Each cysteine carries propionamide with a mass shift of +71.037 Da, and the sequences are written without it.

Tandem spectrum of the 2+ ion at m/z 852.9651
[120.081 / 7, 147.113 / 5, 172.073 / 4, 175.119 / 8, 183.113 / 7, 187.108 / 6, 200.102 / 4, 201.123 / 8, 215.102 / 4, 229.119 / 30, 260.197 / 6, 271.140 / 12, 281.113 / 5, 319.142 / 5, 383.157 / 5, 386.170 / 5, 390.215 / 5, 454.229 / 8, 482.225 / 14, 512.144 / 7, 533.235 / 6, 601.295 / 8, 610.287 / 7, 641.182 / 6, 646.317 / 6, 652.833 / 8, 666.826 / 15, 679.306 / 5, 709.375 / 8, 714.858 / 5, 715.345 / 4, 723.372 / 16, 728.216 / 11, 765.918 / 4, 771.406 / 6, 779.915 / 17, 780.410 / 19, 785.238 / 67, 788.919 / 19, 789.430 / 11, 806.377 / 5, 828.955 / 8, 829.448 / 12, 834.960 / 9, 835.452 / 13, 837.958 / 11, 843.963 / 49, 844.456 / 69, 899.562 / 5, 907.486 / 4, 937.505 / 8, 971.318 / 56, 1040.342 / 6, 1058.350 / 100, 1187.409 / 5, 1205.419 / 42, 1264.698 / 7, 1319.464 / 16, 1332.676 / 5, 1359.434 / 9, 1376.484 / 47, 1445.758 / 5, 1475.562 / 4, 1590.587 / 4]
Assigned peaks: none made
Best match: not identified
Neutral mass: 1703.916 Da

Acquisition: Material from Homo sapiens was analysed. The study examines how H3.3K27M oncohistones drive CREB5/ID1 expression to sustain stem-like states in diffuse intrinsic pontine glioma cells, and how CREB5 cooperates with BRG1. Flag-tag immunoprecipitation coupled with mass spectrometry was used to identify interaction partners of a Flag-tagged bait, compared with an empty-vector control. Conditions of this sample: material: anti-Flag immunoprecipitate from whole-cell lysate; extract: Flag affinity pull-down, SDS-PAGE gel bands. Proteins were subjected to digestion with trypsin. Mass spectrometer Q Exactive HF, fragmentation HCD.